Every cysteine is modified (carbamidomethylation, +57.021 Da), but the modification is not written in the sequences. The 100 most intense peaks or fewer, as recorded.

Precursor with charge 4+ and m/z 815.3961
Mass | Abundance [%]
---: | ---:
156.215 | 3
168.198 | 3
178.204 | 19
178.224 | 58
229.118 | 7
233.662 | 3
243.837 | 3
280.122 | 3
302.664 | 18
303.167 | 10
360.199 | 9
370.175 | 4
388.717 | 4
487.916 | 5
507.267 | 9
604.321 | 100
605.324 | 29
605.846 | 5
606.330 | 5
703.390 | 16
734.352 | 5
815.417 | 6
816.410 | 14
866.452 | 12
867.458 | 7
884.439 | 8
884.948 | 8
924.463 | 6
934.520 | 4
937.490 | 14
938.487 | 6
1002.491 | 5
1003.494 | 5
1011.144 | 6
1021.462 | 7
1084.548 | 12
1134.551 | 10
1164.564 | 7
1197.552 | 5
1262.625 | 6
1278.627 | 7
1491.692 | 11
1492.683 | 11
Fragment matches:
* 360.20 = y4
* 507.27 = y5 +F
* 604.32 = y6 +P
* 302.66 = y6++
* 703.39 = y7 +V
* 866.45 = y8 +Y
* 937.49 = y9 +A
* 1084.55 = y10 +F
* 884.44 = y16++
* 229.12 = b2 +LD
* 1021.46 = b8
* 1134.55 = b9 +L
* 1262.63 = b10 +Q
* 1491.69 = b12 +DN
* 370.18 = internal NPAS
* 303.17 = y6++ isotope
* 605.32 = y6 isotope
* 606.33 = y6 2nd isotope
* 867.46 = y8 isotope
* 884.95 = y16++ isotope
* 938.49 = y9 isotope
* 1492.68 = b12 isotope
Best match: LDFNPDRYLQDNPASGEK(gg)FAYVPFGAGR, probability 90%
Modifications: a diglycine remnant of ubiquitin on K18
Monoisotopic mass: 3257.5530 Da
Precursor mass error: +0.7 ppm
Backbone bonds with an ion: 12 of 27
Protein: Lanosterol 14-alpha demethylase (CYP51A1, Q16850)
Observed mass: 3257.555 Da

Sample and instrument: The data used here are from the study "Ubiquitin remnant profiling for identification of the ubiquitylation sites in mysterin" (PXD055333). Organism of origin: Homo sapiens. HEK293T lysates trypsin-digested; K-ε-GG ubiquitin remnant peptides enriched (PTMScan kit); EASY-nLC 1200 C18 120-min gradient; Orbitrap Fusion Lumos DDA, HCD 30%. Recorded for this sample: strain: HEK293T; material: cells; extract: K-ε-GG ubiquitin remnant peptide enrichment. Proteins were subjected to digestion with trypsin. Recorded with HCD fragmentation (instrument: Orbitrap Fusion Lumos).